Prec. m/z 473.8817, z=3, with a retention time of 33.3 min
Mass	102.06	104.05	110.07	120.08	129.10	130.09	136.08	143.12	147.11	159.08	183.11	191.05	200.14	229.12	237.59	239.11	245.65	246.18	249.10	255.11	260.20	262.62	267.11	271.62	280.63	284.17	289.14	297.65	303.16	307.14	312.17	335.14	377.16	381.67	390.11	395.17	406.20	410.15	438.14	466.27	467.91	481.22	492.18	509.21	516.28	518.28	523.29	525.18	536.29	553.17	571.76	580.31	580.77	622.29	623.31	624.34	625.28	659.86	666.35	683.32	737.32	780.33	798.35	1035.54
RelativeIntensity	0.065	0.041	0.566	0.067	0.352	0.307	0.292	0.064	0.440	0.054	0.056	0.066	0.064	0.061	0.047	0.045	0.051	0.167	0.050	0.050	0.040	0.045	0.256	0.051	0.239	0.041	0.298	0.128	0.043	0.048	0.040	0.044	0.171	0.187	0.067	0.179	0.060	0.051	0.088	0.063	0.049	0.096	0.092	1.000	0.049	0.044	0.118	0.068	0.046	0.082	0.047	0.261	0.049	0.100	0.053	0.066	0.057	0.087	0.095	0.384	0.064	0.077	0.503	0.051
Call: HEQNIDCGGGYVK (confidence 99%)
Calculated mass: 1418.6249 Da; Mass error: -1.1 ppm; Share of listed intensity explained: 68%; Bonds covered: 10 of 12; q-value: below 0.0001; From protein: Calreticulin (Calr, P14211)
Fragment assignments: 147.11 is y1; 246.18 is y2; 466.27 is y4; 523.29 is y5; 580.31 is y6; 683.32 is y7; 798.35 is y8; 267.11 is b2; 395.17 is b3; 509.21 is b4; 255.11 is b4 2+; 622.29 is b5; 737.32 is b6; 129.10 is y1-H2O; 130.09 is y1-NH3; 780.33 is y8-H2O; 249.10 is b2-H2O; 377.16 is b3-H2O; 492.18 is b4-NH3; 239.11 is a2; 481.22 is a4; 229.12 is int(ID); 335.14 is int(GGGY); 102.06 is immonium E; 110.07 is immonium H; 136.08 is immonium Y

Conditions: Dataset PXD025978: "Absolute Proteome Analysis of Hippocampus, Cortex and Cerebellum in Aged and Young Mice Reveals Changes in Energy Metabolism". The sample material stems from Mus musculus. Conditions of this sample: strain: C57BL/10J; extract: SDS lysate, MED FASP LysC and trypsin digest. The peptides result from digestion with trypsin. Mass spectrometer: Q Exactive HF. Fragmentation method: HCD.